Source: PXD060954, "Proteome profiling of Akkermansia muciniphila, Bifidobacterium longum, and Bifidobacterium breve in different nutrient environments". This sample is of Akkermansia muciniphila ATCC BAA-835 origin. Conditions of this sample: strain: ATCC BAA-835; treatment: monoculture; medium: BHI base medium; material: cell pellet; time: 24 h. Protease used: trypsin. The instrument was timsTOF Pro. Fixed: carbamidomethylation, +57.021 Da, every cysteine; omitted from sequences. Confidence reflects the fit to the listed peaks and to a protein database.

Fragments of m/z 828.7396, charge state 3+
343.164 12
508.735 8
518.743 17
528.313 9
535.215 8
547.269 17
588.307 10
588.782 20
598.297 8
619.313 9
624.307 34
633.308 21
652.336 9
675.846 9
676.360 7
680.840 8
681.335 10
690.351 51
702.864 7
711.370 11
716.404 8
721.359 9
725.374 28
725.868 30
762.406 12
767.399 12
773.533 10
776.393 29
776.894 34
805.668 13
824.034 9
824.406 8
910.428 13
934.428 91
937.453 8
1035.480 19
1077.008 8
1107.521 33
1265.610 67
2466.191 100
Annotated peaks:
934.428,y8
1035.480,y9 +T
716.404,b7
547.269,b10^2 +DFD
1265.610,b12 +TA
633.308,b12^2
725.374,b14^2 +IA
824.406,b16^2 +TP
588.782,b11-H2O^2
624.307,b12-H2O^2
680.840,b13-H2O^2
681.335,b13-NH3^2
Leading candidate: KVQGGFVDFDTAIATPDAM(ox)TEVR
Certainty: 0.90
Calculated mass: 2483.2002 Da | Mass error: -1.3 ppm | Intensity explained: 40% | Backbone bonds with an ion: 6 of 22 | Protein's organism: Akkermansia muciniphila